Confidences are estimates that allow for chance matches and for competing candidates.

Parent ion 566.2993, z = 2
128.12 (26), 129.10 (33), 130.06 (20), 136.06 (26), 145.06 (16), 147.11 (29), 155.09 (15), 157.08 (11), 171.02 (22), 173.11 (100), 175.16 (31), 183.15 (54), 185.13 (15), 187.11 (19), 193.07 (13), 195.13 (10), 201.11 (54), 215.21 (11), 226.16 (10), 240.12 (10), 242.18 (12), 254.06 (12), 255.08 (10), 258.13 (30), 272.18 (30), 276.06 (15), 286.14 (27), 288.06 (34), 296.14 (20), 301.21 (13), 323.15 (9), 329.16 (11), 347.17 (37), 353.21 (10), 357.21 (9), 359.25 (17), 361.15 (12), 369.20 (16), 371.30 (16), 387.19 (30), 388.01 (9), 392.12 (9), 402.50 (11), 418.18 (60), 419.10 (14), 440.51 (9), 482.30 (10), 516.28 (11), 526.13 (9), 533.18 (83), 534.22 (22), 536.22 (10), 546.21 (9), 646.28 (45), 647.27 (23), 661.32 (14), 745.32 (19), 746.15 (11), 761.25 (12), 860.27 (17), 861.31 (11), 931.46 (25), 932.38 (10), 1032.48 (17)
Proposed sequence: VTK[Acetyl]EVDAASK[Acetyl]
Reliability: secure, 99%
Modified residues: acetylation on K3 and acetylation on K10; Calculated mass: 1130.5819 Da; Mass error: +1.9 ppm; Explained intensity: 44%; Protein match: Craniofacial development protein 1 (Cfdp1, O88271); Position in protein: 174-183; Neutral mass: 1130.584 Da
Assignments: y1-18 at 171.02, a2 at 173.11, b2-18 at 183.15, b2 at 201.11, y2-18 or y5-18^2 at 258.13, y2 at 276.06, y3-18 at 329.16, y3 at 347.17, b3-18 at 353.21, b3 at 371.30, y4 at 418.18, y4+i at 419.10, b4-18 at 482.30, y5 at 533.18, y5+i at 534.22, y7 at 761.25, y8 at 931.46, y8+i at 932.38, y9 at 1032.48

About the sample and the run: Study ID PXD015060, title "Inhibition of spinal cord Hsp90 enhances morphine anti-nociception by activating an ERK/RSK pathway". The sample is from Mus musculus. Conditions of this sample: material: spinal cord lysate; extract: SDS-PAGE gel slice, in-gel trypsin digest. Mass spectrometer: Orbitrap Fusion Lumos. Low-resolution MS/MS; allow 0.5 m/z on fragment masses.